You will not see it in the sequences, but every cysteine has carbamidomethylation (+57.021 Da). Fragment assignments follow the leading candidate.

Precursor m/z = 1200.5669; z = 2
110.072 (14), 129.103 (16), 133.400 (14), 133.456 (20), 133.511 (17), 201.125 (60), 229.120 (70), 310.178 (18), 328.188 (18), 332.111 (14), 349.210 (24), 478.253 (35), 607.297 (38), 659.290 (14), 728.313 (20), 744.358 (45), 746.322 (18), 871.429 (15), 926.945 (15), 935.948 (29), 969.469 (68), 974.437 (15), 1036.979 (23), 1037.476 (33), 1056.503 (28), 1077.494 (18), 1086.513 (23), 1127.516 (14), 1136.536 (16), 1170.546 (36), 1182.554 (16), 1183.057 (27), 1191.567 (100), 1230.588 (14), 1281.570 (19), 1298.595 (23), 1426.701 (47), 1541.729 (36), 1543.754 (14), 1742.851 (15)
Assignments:
ion	m/z
imm(H)	110.072
y1-H2O+	129.103
a2+	201.125
b2+	229.120
b3-H2O+	310.178
b3+	328.188
SDE internal	332.111
y3+	349.210
y4+	478.253
y5+	607.297
b6+	659.290
b7-H2O+	728.313
y6+	744.358
b7+	746.322
y15++	871.429
y16-H2O++	926.945
y16++	935.948
y8+	969.469
b9+	974.437
y18++	1036.979
y18++ iso1	1037.476
y9+	1056.503
y19++	1086.513
b20++	1127.516
y10+	1170.546
precursor-H2O++	1191.567
b11+	1230.588
y11-NH3+	1281.570
y11+	1298.595
y12+	1426.701
y13+	1541.729
Interpretation: EVVSDESIDKQNSPQHEETTK
Posterior probability: 0.99
Other contenders: none
Modified residues: none
Elemental formula: C98H158N28O42
Theoretical neutral mass: 2399.1088 Da
Precursor error: +4.3 ppm
Matched intensity: 86%
Backbone bonds with an ion: 16 of 20
Protein: Copper transport protein CTR1 (CTR1, Q59NP1)
Taxon: Candida albicans
Stretches of unproven order: E1-V2, S4-D5, P14-Q15

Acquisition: The sample was taken from Candida albicans. Conditions of this sample: material: isolated mitochondria; extract: FASP trypsin digest. Peptides were produced with trypsin as the protease. Instrument: LTQ Orbitrap Elite; fragmentation: HCD.